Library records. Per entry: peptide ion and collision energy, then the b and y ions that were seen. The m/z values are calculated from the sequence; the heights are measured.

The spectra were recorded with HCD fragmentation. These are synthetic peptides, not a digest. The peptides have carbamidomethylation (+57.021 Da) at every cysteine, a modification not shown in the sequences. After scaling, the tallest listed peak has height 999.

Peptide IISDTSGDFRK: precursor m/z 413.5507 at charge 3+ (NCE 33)
add_peak(147.113, 270) [y1]
add_peak(225.645, 71) [y3^2]
add_peak(227.175, 162) [b2]
add_peak(303.214, 54) [y2]
add_peak(311.669, 70) [y5^2]
add_peak(355.185, 204) [y6^2]
add_peak(405.709, 371) [y7^2]
add_peak(450.282, 995) [y3]
add_peak(463.222, 106) [y8^2]
add_peak(506.738, 203) [y9^2]
add_peak(563.280, 72) [y10^2]
add_peak(565.309, 179) [y4]
add_peak(622.331, 744) [y5]
add_peak(709.363, 999) [y6]
add_peak(810.410, 553) [y7]
add_peak(925.437, 254) [y8]
add_peak(1012.469, 288) [y9]

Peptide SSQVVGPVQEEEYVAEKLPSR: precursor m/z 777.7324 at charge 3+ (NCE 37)
add_peak(175.071, 97) [b2]
add_peak(175.119, 403) [y1]
add_peak(262.151, 51) [y2]
add_peak(303.130, 762) [b3]
add_peak(359.204, 999) [y3]
add_peak(402.198, 651) [b4]
add_peak(472.288, 458) [y4]
add_peak(600.383, 477) [y5]
add_peak(729.425, 238) [y6]
add_peak(789.394, 191) [y13^2]
add_peak(800.462, 774) [y7]
add_peak(887.455, 162) [y15^2]
add_peak(899.531, 455) [y8]
add_peak(915.965, 238) [y16^2]
add_peak(965.499, 80) [y17^2]
add_peak(1062.594, 468) [y9]
add_peak(1191.637, 363) [y10]
add_peak(1320.679, 496) [y11]
add_peak(1432.659, 97) [b13]
add_peak(1449.722, 551) [y12]
add_peak(1577.781, 233) [y13]

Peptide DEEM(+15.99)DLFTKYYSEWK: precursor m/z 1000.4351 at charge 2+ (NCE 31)
add_peak(147.113, 317) [y1]
add_peak(245.077, 358) [b2]
add_peak(333.192, 999) [y2]
add_peak(374.119, 407) [b3]
add_peak(462.235, 90) [y3]
add_peak(521.155, 127) [b4]
add_peak(549.267, 369) [y4]
add_peak(636.182, 454) [b5]
add_peak(682.848, 82) [y10^2]
add_peak(712.330, 352) [y5]
add_peak(749.266, 200) [b6]
add_peak(813.879, 184) [y12^2]
add_peak(875.393, 504) [y6]
add_peak(878.400, 184) [y13^2]
add_peak(896.334, 131) [b7]
add_peak(942.922, 162) [y14^2]
add_peak(997.382, 93) [b8]
add_peak(1003.488, 314) [y7]
add_peak(1104.536, 637) [y8]
add_peak(1251.604, 671) [y9]
add_peak(1288.540, 102) [b10]
add_peak(1364.688, 216) [y10]
add_peak(1451.604, 86) [b11]
add_peak(1479.715, 181) [y11]
add_peak(1667.678, 115) [b13]

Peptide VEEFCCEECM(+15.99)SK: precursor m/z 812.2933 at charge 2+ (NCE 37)
add_peak(147.113, 53) [y1]
add_peak(229.118, 999) [b2]
add_peak(234.145, 129) [y2]
add_peak(358.161, 316) [b3]
add_peak(381.180, 152) [y3]
add_peak(480.167, 14) [y7^2]
add_peak(505.229, 22) [b4]
add_peak(541.211, 232) [y4]
add_peak(560.182, 56) [y8^2]
add_peak(670.253, 163) [y5]
add_peak(799.296, 159) [y6]
add_peak(959.327, 207) [y7]
add_peak(1119.357, 133) [y8]
add_peak(1266.426, 71) [y9]
add_peak(1395.468, 16) [y10]

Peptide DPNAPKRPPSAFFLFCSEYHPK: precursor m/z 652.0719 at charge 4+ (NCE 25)
add_peak(147.113, 62) [y1]
add_peak(191.116, 41) [y3^2]
add_peak(213.087, 21) [b2]
add_peak(244.166, 243) [y2]
add_peak(272.648, 15) [y4^2]
add_peak(327.130, 48) [b3]
add_peak(380.685, 78) [y6^2]
add_peak(381.224, 28) [y3]
add_peak(398.167, 135) [b4]
add_peak(460.700, 270) [y7^2]
add_peak(534.234, 196) [y8^2]
add_peak(544.288, 163) [y4]
add_peak(562.631, 38) [b15^3]
add_peak(566.299, 22) [b11^2]
add_peak(577.273, 21) [y14^3]
add_peak(590.776, 20) [y9^2]
add_peak(623.315, 447) [b6]
add_peak(639.833, 168) [b12^2]
add_peak(673.330, 152) [y5]
add_peak(704.356, 24) [y17^3]
add_peak(713.367, 657) [b13^2]
add_peak(736.707, 73) [y18^3]
add_peak(760.362, 591) [y6]
add_peak(769.909, 999) [b14^2]
add_peak(788.041, 143) [b20^3]
add_peak(798.400, 50) [y20^3]
add_peak(820.392, 132) [b21^3]
add_peak(843.444, 461) [b15^2]
add_peak(920.393, 395) [y7]
add_peak(923.459, 34) [b16^2]
add_peak(1031.496, 40) [b18^2]
add_peak(1067.462, 122) [y8]
add_peak(1113.028, 35) [b19^2]

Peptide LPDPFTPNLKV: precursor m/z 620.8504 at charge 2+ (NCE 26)
add_peak(118.086, 12) [y1]
add_peak(211.144, 134) [b2]
add_peak(246.181, 163) [y2]
add_peak(326.171, 395) [b3]
add_peak(359.265, 19) [y3]
add_peak(409.742, 6) [y7^2]
add_peak(423.224, 12) [b4]
add_peak(458.269, 346) [y8^2]
add_peak(473.308, 10) [y4]
add_peak(515.782, 139) [y9^2]
add_peak(562.311, 33) [b10^2]
add_peak(564.308, 999) [y10^2]
add_peak(570.361, 224) [y5]
add_peak(671.340, 99) [b6]
add_peak(671.409, 42) [y6]
add_peak(818.477, 66) [y7]
add_peak(882.436, 137) [b8]
add_peak(915.530, 653) [y8]
add_peak(995.520, 287) [b9]
add_peak(1030.557, 292) [y9]
add_peak(1123.615, 10) [b10]
add_peak(1127.609, 82) [y10]

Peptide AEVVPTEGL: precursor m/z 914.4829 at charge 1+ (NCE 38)
add_peak(132.102, 126) [y1]
add_peak(189.123, 106) [y2]
add_peak(201.087, 999) [b2]
add_peak(300.155, 532) [b3]
add_peak(318.166, 60) [y3]
add_peak(419.214, 75) [y4]
add_peak(516.266, 212) [y5]

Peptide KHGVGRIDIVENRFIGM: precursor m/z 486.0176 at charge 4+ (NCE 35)
add_peak(150.058, 999) [y1]
add_peak(207.080, 571) [y2]
add_peak(266.161, 124) [b2]
add_peak(288.500, 32) [b8^3]
add_peak(320.164, 18) [y3]
add_peak(432.246, 340) [b8^2]
add_peak(440.246, 52) [b12^3]
add_peak(488.788, 288) [b9^2]
add_peak(492.279, 291) [b13^3]
add_peak(538.322, 66) [b10^2]
add_peak(540.296, 28) [y14^3]
add_peak(541.302, 175) [b14^3]
add_peak(559.303, 34) [y15^3]
add_peak(578.997, 63) [b15^3]
add_peak(598.004, 90) [b16^3]
add_peak(602.844, 27) [b11^2]
add_peak(623.333, 54) [y5]
add_peak(659.865, 34) [b12^2]
add_peak(737.376, 111) [y6]
add_peak(811.450, 38) [b14^2]
add_peak(863.485, 24) [b8]
add_peak(866.419, 109) [y7]

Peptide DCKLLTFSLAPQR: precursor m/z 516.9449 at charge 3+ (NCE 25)
add_peak(175.119, 42) [y1]
add_peak(200.619, 157) [y3^2]
add_peak(236.137, 73) [y4^2]
add_peak(276.065, 33) [b2]
add_peak(292.679, 24) [y5^2]
add_peak(303.178, 13) [y2]
add_peak(336.195, 29) [y6^2]
add_peak(366.191, 27) [b6^2]
add_peak(400.230, 999) [y3]
add_peak(404.160, 18) [b3]
add_peak(409.730, 27) [y7^2]
add_peak(439.726, 32) [b7^2]
add_peak(460.253, 28) [y8^2]
add_peak(471.267, 668) [y4]
add_peak(483.242, 115) [b8^2]
add_peak(517.244, 63) [b4]
add_peak(539.784, 36) [b9^2]
add_peak(575.302, 22) [b10^2]
add_peak(584.352, 289) [y5]
add_peak(630.328, 88) [b5]
add_peak(637.385, 42) [y11^2]
add_peak(671.383, 345) [y6]
add_peak(731.376, 138) [b6]
add_peak(818.452, 72) [y7]
add_peak(878.444, 73) [b7]
add_peak(919.500, 12) [y8]
add_peak(965.476, 142) [b8]
add_peak(1078.560, 32) [b9]

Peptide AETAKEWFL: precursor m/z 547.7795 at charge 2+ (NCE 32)
add_peak(132.102, 999) [y1]
add_peak(201.087, 929) [b2]
add_peak(279.170, 517) [y2]
add_peak(630.309, 337) [b6]
add_peak(722.387, 174) [y5]
add_peak(816.389, 406) [b7]
add_peak(894.472, 482) [y7]
add_peak(963.457, 201) [b8]